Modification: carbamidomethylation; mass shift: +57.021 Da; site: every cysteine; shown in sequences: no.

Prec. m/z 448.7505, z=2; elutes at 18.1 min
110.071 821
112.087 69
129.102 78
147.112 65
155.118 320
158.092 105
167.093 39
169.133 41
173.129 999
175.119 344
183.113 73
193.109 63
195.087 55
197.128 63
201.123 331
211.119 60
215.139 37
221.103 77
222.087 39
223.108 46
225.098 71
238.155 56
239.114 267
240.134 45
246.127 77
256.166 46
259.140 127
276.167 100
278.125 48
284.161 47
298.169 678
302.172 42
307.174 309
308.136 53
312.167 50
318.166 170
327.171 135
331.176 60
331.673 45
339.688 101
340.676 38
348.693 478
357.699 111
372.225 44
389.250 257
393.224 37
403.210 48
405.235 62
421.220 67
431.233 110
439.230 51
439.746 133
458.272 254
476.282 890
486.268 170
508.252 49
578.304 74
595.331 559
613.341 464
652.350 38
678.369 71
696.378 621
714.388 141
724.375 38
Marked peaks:
m/z 173.129: a2
m/z 298.169: y4++
m/z 696.378: y5
m/z 595.331: y4
m/z 348.693: y5++
m/z 175.119: y1
m/z 201.123: b2
m/z 458.272: b4
m/z 439.746: parent-H2O++
m/z 158.092: y1-NH3
m/z 339.688: y5-H2O++
m/z 578.304: y4-NH3
m/z 183.113: b2-H2O
m/z 678.369: y5-H2O
m/z 112.087: R-NH3 immonium
m/z 421.220: y3-H2O
m/z 197.128: internal IT-H2O
m/z 405.235: y6++
m/z 308.136: internal RE(na)
m/z 439.230: y3
m/z 284.161: b3-H2O
m/z 302.172: b3
m/z 215.139: internal IT
Peptide: SITRELR and a sodium ion in place of a proton (+21.982 Da), position not fixed by the fragments (prob. 0.90)
Measured neutral mass: 895.486 Da

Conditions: The protein sample was treated with trypsin for digestion. Which instrument? Q Exactive.